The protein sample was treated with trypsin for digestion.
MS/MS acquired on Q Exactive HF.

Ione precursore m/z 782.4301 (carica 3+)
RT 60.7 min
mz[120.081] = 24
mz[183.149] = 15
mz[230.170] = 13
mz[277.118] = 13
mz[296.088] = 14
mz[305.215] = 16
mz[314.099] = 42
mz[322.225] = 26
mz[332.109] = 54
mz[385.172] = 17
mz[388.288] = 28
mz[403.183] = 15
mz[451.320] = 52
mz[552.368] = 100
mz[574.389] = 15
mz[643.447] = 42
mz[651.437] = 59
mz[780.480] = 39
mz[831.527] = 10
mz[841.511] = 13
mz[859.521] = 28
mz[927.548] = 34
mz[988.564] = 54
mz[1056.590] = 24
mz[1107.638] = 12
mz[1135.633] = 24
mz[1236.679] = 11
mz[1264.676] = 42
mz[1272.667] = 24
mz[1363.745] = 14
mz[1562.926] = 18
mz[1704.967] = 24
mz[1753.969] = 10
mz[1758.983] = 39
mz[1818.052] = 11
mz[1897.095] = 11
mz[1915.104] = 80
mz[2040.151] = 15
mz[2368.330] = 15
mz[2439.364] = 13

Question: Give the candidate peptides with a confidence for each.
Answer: {"ESDVPLK(tmtpro)SEEFEVTK(tmtpro)": "99%"}

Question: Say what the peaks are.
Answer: imm F at 120.081, int. EF at 277.118, whole tag at 305.215, b3-H2O at 314.099, b3 at 332.109, y1 at 451.320, y2 at 552.368, int. PLK(tmtpro) at 643.447, y3 at 651.437, y4 at 780.480, int. PLK(tmtpro)SE at 859.521, y5 at 927.548, int. PLK(tmtpro)SEE at 988.564, y6 at 1056.590, y8 at 1272.667, y9 at 1704.967, y10 at 1818.052, y11-H2O at 1897.095, y11 at 1915.104